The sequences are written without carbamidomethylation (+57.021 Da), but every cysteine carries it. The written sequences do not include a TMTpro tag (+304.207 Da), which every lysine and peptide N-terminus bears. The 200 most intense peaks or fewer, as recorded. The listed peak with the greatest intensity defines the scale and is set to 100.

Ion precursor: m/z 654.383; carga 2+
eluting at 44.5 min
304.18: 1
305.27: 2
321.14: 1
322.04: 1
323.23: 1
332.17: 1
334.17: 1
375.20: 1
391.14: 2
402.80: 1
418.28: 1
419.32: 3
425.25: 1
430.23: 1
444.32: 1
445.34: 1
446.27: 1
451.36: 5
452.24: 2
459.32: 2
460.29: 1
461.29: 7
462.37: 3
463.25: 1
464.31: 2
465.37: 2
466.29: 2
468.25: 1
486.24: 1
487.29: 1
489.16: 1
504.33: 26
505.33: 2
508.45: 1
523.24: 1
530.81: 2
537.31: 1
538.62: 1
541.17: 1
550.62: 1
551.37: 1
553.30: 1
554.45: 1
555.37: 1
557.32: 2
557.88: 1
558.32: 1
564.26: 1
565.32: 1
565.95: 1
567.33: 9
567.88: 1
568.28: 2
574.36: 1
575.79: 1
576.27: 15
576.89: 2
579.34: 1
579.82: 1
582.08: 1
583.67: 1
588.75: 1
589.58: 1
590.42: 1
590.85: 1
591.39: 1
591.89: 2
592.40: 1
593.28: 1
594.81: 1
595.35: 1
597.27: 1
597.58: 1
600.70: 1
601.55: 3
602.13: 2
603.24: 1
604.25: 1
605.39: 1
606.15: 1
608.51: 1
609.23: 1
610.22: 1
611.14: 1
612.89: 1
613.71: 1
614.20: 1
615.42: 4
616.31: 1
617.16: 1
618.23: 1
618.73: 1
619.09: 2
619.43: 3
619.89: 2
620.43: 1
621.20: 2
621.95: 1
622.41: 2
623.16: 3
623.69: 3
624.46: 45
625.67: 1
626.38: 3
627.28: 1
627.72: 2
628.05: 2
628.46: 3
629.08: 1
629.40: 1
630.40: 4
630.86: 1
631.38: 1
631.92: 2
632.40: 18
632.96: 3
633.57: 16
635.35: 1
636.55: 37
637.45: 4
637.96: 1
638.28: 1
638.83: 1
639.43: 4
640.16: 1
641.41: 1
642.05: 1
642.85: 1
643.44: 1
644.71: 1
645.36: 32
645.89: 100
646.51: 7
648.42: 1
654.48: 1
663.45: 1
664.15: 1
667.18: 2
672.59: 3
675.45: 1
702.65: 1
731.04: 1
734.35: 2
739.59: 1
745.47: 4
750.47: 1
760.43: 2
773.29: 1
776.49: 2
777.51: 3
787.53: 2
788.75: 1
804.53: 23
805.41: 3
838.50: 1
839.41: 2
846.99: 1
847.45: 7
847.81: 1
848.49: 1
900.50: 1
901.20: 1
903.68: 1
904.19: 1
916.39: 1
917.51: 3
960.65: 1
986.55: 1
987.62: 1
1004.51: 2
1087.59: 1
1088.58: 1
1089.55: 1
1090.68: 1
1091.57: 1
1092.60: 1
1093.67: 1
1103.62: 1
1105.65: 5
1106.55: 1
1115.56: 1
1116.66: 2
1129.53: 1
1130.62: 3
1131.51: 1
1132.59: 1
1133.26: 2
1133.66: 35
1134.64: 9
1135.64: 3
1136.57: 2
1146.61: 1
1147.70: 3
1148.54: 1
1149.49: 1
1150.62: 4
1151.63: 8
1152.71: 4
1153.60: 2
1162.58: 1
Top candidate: RITEISER
Estimated probability: 99%
Alternative assignments: -
Mods: only the fixed ones; Bonds covered: 4 of 7; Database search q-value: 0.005; Protein's organism: Streptomyces formicae; Residues whose order the peaks leave open: I2-E4, S6-E7
Peak labels: 504.33 y4; 847.45 y7; 461.29 b1; 804.53 b4; 917.51 b5; 1133.66 b7; 567.33 b7^2; 615.42 y5-18; 1116.66 b7-17; 1105.65 a7; 645.36 precursor-18^2; 462.37 b1 iso1; 505.33 y4 iso1; 616.31 y5-18 iso1; 805.41 b4 iso1; 1134.64 b7 iso1

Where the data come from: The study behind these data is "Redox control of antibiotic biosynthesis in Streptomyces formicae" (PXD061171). Material from Streptomyces formicae was analysed. The sample was digested using trypsin. Instrument used: Orbitrap Eclipse. Fragmentation used: CID. Fragment tolerance: 0.5 m/z.